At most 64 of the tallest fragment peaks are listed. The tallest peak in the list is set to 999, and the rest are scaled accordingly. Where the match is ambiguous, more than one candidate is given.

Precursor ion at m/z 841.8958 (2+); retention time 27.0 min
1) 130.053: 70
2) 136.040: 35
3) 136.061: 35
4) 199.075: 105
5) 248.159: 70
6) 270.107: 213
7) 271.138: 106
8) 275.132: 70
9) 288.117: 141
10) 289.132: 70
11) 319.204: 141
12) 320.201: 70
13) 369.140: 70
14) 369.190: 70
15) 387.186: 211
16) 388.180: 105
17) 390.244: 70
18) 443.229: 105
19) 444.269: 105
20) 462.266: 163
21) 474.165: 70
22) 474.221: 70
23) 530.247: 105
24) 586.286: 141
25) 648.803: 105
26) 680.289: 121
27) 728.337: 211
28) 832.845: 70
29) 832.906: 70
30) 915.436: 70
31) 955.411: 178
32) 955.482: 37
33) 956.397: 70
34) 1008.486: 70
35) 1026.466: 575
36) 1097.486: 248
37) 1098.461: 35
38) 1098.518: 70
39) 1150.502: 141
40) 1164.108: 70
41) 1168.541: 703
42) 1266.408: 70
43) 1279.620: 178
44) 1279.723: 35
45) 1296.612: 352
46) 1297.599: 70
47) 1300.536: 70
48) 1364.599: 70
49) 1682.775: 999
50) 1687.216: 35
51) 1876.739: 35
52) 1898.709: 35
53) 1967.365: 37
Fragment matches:
y2+: 248.159
b3-H2O+: 270.107
int. QAA: 271.138
b3+: 288.117
b4+: 387.186
b6+: 586.286
y13++: 648.803
y10+: 1026.466
y12+: 1168.541
y13+: 1296.612
b14+: 1364.599
precursor+: 1682.775
ID: DTAVQAAADTYDAAATK
P(correct): 90%
Chemical formula: C70H111N19O29; Precursor error: -1.5 ppm; Explained intensity: 51%; Backbone bonds with an ion: 7 of 16; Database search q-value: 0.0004; Neutral mass: 1681.777 Da; Residues whose order the peaks leave open: D1-A3, A8-A14, T16-K17

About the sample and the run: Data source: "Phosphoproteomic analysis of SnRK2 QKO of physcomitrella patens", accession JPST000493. The study looks for phosphoproteins that act downstream of SnRK2 protein kinases in abscisic acid (ABA) signalling in the moss Physcomitrella patens. Phosphoproteomes of a SnRK2 quadruple knockout mutant were measured by label-free LC-MS/MS, presumably alongside wild type. The sample: organism: Physcomitrella patens. The proteins were cleaved with trypsin. The data come from TripleTOF 5600.